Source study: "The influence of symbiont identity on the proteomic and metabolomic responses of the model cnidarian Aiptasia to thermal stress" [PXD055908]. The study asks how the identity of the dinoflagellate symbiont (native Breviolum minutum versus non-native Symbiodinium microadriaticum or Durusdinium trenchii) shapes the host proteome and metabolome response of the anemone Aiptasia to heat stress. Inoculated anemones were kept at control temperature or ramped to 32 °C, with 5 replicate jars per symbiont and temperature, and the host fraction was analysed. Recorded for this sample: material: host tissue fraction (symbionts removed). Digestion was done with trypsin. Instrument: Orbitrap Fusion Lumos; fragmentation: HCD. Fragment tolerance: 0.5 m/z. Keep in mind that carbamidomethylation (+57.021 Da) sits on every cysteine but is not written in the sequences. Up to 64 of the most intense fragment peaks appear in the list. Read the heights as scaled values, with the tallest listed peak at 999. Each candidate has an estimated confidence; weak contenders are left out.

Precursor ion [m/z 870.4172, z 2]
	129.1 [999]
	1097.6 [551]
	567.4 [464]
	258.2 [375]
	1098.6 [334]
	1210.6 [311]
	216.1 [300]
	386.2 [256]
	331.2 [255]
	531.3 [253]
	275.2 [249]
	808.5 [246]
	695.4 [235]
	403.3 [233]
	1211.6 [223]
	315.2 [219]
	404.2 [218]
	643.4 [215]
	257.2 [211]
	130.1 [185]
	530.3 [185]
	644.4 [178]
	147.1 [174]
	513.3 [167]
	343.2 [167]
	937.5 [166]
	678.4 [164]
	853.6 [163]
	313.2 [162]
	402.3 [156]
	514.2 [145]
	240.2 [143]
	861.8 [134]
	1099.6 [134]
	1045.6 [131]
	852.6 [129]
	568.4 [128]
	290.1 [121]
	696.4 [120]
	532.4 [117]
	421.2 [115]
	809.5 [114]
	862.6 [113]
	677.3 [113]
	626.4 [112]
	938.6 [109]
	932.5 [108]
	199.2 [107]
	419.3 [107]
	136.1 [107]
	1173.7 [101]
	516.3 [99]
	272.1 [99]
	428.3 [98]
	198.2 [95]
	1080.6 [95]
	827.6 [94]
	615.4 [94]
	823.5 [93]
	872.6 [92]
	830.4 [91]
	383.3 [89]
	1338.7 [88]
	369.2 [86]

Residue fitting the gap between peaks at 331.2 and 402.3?
The spacing comes out at 71.1. That corresponds to alanine (A), residue mass 71.0.

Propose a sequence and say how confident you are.
SKDAQICELQYEQK
Posterior probability: 99%
Other possibilities: -

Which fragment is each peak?
y1-H2O 129.1, imm(Y) 136.1, y1 147.1, b2-H2O 198.2, b2-NH3 199.2, b2 216.1, y2-H2O 257.2, y2-NH3 258.2, y2 275.2, b3-H2O 313.2, b3 331.2, y3-H2O 386.2, b4 402.3, y3 404.2, b5-NH3 513.3, b5 530.3, y4 567.4, y4 isotope 568.4, a6 615.4, b6-NH3 626.4, b6 643.4, y5-H2O 677.3, y5-NH3 678.4, y5 695.4, y5 isotope 696.4, y6 808.5, y6 isotope 809.5, b8 932.5, y7 937.5, y7 isotope 938.6, b9 1045.6, y8-NH3 1080.6, y8 1097.6, y8 isotope 1098.6, b10 1173.7, y9 1210.6, y9 isotope 1211.6, y10 1338.7

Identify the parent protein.
Mesencephalic astrocyte-derived neurotrophic factor homolog (A0A913X2Y7), residues 109 to 122.

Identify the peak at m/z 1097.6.
Ion: y8. m/z: 1097.6. Corresponds to the last 8 residues (CELQYEQK), charge 1+.